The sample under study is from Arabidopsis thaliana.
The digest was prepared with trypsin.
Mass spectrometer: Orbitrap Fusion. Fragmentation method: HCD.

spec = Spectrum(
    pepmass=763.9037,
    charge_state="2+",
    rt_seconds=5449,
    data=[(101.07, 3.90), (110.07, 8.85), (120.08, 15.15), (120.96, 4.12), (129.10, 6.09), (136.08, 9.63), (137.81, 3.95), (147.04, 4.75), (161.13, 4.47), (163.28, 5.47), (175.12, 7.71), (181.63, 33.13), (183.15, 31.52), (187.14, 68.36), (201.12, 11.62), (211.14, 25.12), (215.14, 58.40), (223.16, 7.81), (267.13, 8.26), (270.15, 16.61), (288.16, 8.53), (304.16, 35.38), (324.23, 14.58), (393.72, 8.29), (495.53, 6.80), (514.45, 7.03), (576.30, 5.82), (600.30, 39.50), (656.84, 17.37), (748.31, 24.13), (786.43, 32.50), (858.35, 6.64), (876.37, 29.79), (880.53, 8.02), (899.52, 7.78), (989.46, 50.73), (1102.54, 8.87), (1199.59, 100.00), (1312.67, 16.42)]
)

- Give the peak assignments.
  y1+ +R 175.12
y2+ +E 304.16
y6+ 748.31
y7+ +Q 876.37
y8+ +L 989.46
y9+ +I 1102.54
y10+ +P 1199.59
y10++ 600.30
y11+ +L 1312.67
y11++ 656.84
b2+ +TI 215.14
y7-H2O+ 858.35
a2+ 187.14
internal LP-CO 183.15
internal LP 211.14
internal ILP 324.23
Imm-Q 101.07

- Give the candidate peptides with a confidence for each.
  * TILPILQAEEDER, 0.99

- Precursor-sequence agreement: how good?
  Compared with the calculated m/z (763.9067), the error amounts to -3.9 ppm.